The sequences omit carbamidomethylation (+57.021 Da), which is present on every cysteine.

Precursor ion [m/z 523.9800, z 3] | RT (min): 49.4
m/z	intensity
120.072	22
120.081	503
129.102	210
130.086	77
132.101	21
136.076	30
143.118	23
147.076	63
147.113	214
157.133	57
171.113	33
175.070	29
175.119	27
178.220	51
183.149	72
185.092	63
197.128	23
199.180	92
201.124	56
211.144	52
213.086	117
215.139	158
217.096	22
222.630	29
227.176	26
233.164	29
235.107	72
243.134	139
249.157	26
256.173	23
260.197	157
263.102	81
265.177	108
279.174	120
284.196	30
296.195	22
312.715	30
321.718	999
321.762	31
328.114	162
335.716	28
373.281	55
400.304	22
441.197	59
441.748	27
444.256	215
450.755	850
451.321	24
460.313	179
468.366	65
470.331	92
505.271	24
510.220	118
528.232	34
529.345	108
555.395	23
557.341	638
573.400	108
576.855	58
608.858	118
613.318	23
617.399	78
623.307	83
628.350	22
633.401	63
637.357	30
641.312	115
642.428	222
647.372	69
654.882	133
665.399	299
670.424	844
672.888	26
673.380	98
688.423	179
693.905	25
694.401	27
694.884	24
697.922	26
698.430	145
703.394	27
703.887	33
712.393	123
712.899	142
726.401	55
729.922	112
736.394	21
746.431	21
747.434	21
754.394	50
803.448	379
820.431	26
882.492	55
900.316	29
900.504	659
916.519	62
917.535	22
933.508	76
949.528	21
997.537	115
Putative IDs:
- SSLRLIPDDLSLLK 99%
Formula: C70H124N18O22
Precursor mass error: +2.8 ppm
Intensity explained: 56%
Cleavages seen: 11 of 13
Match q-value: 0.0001
Neutral mass: 1568.918 Da
Labelled peaks: y1-H2O 129.102, y1-NH3 130.086, a2 147.076, y1 147.113, b2 175.070, internal IP-CO 183.149, internal PD-CO 185.092, internal LI-CO 199.180, internal SL 201.124, internal IP 211.144, internal PD 213.086, b4(2+) 222.630, internal LI 227.176, y2 260.197, b5(2+) 279.174, internal PDD 328.114, b6(2+) 335.716, y3 373.281, internal IPDD 441.197, b4 444.256, y8(2+) 450.755, y4 460.313, internal PDDLS 528.232, a5 529.345, b5 557.341, y5 573.400, internal PDDLSL 641.312, a6 642.428, b6 670.424, y6 688.423, y12(2+) 698.430, y7 803.448, y8 900.504, b9 997.537

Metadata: Synthetic tryptic peptides representing human proteins were made in pools of about 1,000 peptides and measured by LC-MS/MS. Runs differ by peptide pool and by fragmentation method (HCD, CID, ETD, EThCD), to build a spectral library for deep-learning spectrum prediction. Recorded for this sample: run type: standard; material: synthetic tryptic peptide pool. Spectra from Orbitrap Fusion ETD, fragmentation method HCD. Source: synthetic peptides.